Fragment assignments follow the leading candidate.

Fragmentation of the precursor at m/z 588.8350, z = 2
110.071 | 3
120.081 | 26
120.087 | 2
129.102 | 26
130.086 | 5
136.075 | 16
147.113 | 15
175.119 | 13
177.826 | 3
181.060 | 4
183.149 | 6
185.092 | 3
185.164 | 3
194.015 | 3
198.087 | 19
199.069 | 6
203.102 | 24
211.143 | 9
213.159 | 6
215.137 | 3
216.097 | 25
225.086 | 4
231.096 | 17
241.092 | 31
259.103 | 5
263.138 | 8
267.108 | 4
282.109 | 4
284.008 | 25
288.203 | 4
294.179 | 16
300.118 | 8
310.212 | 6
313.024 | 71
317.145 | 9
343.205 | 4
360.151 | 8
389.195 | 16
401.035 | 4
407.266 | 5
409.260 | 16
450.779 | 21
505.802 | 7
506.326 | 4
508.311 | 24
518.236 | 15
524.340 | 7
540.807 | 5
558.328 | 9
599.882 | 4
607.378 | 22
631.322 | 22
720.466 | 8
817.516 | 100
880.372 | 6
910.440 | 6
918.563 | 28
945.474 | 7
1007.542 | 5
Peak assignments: 147.113 [y(1) +K] | 294.179 [y(2) +F] | 407.266 [y(3) +L] | 508.311 [y(4) +T] | 607.378 [y(5) +V] | 720.466 [y(6) +L] | 817.516 [y(7) +P] | 409.260 [y(7)++] | 918.563 [y(8) +T] | 259.103 [b(2) +(+43.01)-SQ] | 360.151 [b(3) +T] | 129.102 [y(1)-H2O] | 130.086 [y(1)-NH3] | 450.779 [y(8)-H2O++] | 241.092 [b(2)-H2O] | 183.149 [internal PL-CO] | 185.164 [internal LV-CO] | 211.143 [internal PL] | 213.159 [internal LV] | 215.137 [internal TL] | 310.212 [internal PLV] | 524.340 [internal PLVTL] | 120.081 [immonium F]
Candidates:
1. (+43.01)-SQTPLVTLFK (high)
Formula: C54H89N13O16
Calculated mass: 1175.6550 Da
Explained intensity: 50%
Cleavages seen: 8 of 9
Order taken from the database: S1-Q2

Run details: Species: Homo sapiens. The protease here was trypsin. Fragmentation was carried out by HCD.